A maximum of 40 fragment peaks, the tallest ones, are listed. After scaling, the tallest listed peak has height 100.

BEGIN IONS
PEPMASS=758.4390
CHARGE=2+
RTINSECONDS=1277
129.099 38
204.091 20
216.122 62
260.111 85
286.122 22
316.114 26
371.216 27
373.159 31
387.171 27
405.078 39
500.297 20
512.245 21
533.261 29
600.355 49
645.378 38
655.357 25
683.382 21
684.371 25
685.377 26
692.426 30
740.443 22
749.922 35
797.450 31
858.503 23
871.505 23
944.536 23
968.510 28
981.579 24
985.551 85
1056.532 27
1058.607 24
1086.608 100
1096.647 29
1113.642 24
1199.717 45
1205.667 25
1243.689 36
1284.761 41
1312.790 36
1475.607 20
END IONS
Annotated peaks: y8 = 871.51, y9 = 985.55, y10 = 1113.64, b6 = 645.38, b8 = 858.50, b10 = 1086.61, b11 = 1199.72, b11^2+ = 600.36, b12 = 1312.79, b13^2+ = 692.43, y7-17 = 797.45, y9-17 = 968.51, y11-17 = 1243.69, b7-17 = 685.38, parent-17^2+ = 749.92
Candidates: {"VGVFKNGRVEIIAN": 0.99}
Chemical formula: C68H114N20O19
Precursor mass error: +4.3 ppm
Intensity explained: 45%
Protein match: Endoplasmic reticulum chaperone BiP (HSPA5, P11021)
Observed mass: 1514.863 Da
Order not shown by the fragments: V1-F4, G7-R8, V9-E10

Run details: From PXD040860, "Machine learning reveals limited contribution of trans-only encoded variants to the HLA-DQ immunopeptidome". In terms of species, the sample is from Homo sapiens. Measurement was carried out with no protease digestion. Note that the instrument was TripleTOF 5600.